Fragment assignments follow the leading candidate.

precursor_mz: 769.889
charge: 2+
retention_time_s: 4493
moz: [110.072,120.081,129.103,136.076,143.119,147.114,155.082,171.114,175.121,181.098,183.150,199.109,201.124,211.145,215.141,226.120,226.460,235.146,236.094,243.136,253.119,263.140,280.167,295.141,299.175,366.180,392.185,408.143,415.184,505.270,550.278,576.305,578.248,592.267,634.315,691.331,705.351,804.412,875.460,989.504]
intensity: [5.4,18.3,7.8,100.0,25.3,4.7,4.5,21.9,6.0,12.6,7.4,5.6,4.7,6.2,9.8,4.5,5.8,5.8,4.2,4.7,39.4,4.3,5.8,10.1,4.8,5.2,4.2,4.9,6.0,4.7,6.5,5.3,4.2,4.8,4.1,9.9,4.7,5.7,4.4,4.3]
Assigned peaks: 253.12 = y2+, 171.11 = b2+, 415.18 = b4+, 578.25 = b5+, 691.33 = b6+, 804.41 = b7+, 875.46 = b8+, 989.50 = b9+, 143.12 = a2+, 201.12 = int(SI), 299.18 = int(LAN), 392.19 = int(DYL), 408.14 = int(EDY), 505.27 = int(DYLL), 136.08 = Y immonium
Ranked matches:
* AVEDYLLANPSIYA, probability 85%
Elemental formula: C71H107N15O23; Calculated monoisotopic mass: 1537.7664 Da; Intensity explained: 60%; Measured neutral mass: 1537.763 Da; Stretches of unproven order: A1-V2, E3-D4, P10-I12, Y13-A14

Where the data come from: The digesting enzyme was trypsin. For these spectra the fragmentation method was HCD.